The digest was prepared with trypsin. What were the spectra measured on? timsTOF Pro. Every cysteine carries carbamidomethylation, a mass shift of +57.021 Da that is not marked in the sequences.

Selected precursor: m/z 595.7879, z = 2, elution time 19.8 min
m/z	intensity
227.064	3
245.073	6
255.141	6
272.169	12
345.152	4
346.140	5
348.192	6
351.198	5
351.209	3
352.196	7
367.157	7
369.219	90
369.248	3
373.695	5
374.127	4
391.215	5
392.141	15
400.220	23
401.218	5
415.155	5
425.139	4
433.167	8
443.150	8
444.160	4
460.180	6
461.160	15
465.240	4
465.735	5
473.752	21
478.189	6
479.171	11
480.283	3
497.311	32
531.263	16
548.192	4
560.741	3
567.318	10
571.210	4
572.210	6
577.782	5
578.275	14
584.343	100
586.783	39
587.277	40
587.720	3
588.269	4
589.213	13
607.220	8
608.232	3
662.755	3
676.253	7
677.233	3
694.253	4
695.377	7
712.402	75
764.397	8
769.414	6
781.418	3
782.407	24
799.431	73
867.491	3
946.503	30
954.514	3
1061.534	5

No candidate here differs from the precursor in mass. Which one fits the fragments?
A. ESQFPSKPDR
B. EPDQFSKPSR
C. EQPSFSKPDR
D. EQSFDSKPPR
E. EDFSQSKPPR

Candidate E, EDFSQSKPPR.

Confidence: firm
Ion assignments: 272.169: y2, 369.219: y3, 497.311: y4, 584.343: y5, 712.402: y6, 799.431: y7, 400.220: y7++, 946.503: y8, 473.752: y8++, 1061.534: y9, 531.263: y9++, 245.073: b2, 392.141: b3, 479.171: b4, 607.220: b5, 694.253: b6, 255.141: y2-NH3, 351.209: y3-H2O, 352.196: y3-NH3, 480.283: y4-NH3, 567.318: y5-NH3, 695.377: y6-NH3, 348.192: y6-NH3++, 781.418: y7-H2O, 782.407: y7-NH3, 391.215: y7-H2O++, 465.240: y8-NH3++, 227.064: b2-H2O, 374.127: b3-H2O, 461.160: b4-H2O, 589.213: b5-H2O, 676.253: b6-H2O, 677.233: b6-NH3, 586.783: p-H2O++, 587.277: p-NH3++, 478.189: int(DFSQ)